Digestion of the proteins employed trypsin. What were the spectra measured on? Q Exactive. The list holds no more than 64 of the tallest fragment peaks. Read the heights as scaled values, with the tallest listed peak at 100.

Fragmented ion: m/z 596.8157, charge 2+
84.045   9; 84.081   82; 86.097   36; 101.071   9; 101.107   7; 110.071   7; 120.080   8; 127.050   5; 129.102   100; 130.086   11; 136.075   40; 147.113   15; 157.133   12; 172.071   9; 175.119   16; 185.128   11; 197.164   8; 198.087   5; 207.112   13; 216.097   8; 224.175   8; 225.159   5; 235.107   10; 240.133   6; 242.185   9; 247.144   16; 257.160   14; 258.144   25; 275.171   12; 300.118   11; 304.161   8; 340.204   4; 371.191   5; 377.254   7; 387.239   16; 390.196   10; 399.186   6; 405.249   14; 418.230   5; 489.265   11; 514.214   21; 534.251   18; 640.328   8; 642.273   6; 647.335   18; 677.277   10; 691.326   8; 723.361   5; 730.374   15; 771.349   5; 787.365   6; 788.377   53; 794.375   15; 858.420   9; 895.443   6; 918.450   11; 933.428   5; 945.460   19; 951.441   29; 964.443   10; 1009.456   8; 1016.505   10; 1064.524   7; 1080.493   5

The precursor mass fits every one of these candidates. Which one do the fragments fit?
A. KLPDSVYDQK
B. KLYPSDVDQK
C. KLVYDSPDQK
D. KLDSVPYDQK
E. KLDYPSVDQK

B
Matched b and y fragment ions: 7 for A, 11 for B, 7 for C, 7 for D and 8 for E.

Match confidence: very high, 99%
Annotated peaks: 84.05 (immonium Q-NH3), 84.08 (immonium K-NH3), 86.10 (immonium L/I), 101.07 (immonium Q), 101.11 (a1), 129.10 (y1-H2O), 130.09 (y1-NH3), 136.08 (immonium Y), 147.11 (y1), 224.18 (b2-H2O), 225.16 (b2-NH3), 242.19 (b2), 257.16 (y2-H2O), 258.14 (y2-NH3), 275.17 (y2), 300.12 (int. PSD), 377.25 (a3), 387.24 (b3-H2O), 390.20 (y3), 399.19 (int. PSDV), 405.25 (b3), 489.27 (y4), 514.21 (int. PSDVD), 642.27 (int. PSDVDQ), 691.33 (y6), 771.35 (y7-NH3), 788.38 (y7), 918.45 (b8), 933.43 (y8-H2O), 951.44 (y8), 1064.52 (y9)